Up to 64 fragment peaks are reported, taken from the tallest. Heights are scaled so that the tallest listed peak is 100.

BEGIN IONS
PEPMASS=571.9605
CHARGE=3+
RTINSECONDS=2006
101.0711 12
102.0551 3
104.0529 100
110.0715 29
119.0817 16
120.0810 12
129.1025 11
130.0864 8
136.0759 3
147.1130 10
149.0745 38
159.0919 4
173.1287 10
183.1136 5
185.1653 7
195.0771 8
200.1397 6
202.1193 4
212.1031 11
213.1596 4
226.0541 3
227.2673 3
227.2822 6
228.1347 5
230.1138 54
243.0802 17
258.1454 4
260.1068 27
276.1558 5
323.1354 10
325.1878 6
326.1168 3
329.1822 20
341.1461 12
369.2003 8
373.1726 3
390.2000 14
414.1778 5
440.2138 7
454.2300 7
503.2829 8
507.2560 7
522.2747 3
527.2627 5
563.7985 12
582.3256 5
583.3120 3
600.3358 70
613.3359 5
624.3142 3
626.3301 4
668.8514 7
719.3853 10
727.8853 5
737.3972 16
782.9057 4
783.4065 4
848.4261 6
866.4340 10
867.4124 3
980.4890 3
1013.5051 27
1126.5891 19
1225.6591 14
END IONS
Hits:
#1 MQTQVLFEHPLNEK, 0.99
Modified residues: none
Theoretical neutral mass: 1712.8556 Da
Precursor mass error: +2.4 ppm
Bond coverage: 11 of 13
Neutral mass: 1712.860 Da
Order not shown by the fragments: M1-Q2, T3-Q4
Peak annotations: y1 147.1130; y2 276.1558; y3 390.2000; y4 503.2829; y5 600.3358; y6 737.3972; y6++ 369.2003; y7 866.4340; y8 1013.5051; y8++ 507.2560; y9 1126.5891; y9++ 563.7985; y10 1225.6591; y10++ 613.3359; y12++ 727.8853; b2 260.1068; b7 848.4261; y1-H2O 129.1025; y1-NH3 130.0864; y2-H2O 258.1454; y3-NH3 373.1726; y5-H2O 582.3256; y5-NH3 583.3120; y6-H2O 719.3853; y11-NH3++ 668.8514; y13-H2O++ 782.9057; y13-NH3++ 783.4065; b2-NH3 243.0802; int. VL-CO 185.1653; int. QV-CO 200.1397; int. QT-CO 202.1193; int. QT-H2O 212.1031; int. VL 213.1596; int. QV 228.1347; int. QT 230.1138; int. PLN 325.1878; int. TQV 329.1822; int. FEH 414.1778; int. PLNE 454.2300; int. LFEH 527.2627; immonium Q 101.0711; immonium E 102.0551; immonium M 104.0529; immonium H 110.0715; immonium F 120.0810

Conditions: Cleavage enzyme: trypsin. The data were collected using HCD fragmentation.